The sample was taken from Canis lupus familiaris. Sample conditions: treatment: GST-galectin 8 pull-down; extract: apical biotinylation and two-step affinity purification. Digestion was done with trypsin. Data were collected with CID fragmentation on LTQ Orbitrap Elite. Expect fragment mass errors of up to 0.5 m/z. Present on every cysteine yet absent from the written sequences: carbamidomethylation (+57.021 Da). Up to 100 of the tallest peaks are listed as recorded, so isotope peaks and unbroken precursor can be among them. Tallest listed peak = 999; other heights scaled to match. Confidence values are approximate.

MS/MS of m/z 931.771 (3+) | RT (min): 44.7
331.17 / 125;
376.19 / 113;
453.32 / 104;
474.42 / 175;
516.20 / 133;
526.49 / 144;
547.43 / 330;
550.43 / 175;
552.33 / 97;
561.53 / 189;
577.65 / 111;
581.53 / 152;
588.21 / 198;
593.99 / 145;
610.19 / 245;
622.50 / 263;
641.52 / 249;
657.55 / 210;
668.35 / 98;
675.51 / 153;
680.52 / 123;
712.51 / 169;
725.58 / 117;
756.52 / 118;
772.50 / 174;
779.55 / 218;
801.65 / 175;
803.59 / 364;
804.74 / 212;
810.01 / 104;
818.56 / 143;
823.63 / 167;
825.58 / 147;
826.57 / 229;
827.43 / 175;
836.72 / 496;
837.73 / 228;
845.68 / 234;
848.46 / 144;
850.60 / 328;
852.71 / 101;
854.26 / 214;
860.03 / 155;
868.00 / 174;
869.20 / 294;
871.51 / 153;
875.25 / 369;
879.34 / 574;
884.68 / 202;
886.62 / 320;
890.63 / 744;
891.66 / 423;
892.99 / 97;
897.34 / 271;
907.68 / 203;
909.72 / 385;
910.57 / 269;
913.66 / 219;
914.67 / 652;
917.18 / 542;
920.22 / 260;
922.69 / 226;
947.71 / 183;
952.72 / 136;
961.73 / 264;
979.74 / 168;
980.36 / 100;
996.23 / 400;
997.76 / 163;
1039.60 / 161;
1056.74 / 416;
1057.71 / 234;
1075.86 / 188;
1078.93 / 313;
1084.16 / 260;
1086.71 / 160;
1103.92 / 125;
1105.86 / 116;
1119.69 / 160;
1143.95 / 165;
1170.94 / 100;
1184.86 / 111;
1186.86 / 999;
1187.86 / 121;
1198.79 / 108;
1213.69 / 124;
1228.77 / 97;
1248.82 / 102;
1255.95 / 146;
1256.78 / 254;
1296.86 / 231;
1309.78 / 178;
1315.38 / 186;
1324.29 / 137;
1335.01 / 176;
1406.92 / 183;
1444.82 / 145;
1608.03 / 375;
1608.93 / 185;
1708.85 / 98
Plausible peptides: {"GPEPQITIGYSGEDYPQASPEMEGIK": 0.90}
Modified residues: none | Theoretical neutral mass: 2792.2851 Da | Intensity explained: 34% | Bond coverage: 11 of 25 | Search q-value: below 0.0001 | Species: Canis lupus
Peak assignments:
| m/z | ion |
|---|---|
| 577.65 | y5 |
| 803.59 | y7 |
| 890.63 | y8 |
| 961.73 | y9 |
| 1186.86 | y11 |
| 593.99 | y11²⁺ |
| 675.51 | y12²⁺ |
| 979.74 | y18²⁺ |
| 1086.71 | y20²⁺ |
| 1255.95 | y23²⁺ |
| 622.50 | b6 |
| 836.72 | b8 |
| 1056.74 | b10 |
| 1444.82 | b14 |
| 1608.03 | b15 |
| 917.18 | b17²⁺ |
| 952.72 | b18²⁺ |
| 996.23 | b19²⁺ |
| 1324.29 | b25²⁺ |
| 1315.38 | b25-H2O²⁺ |
| 837.73 | b8 isotope |
| 891.66 | y8 isotope |
| 1057.71 | b10 isotope |
| 1187.86 | y11 isotope |
| 1608.93 | b15 isotope |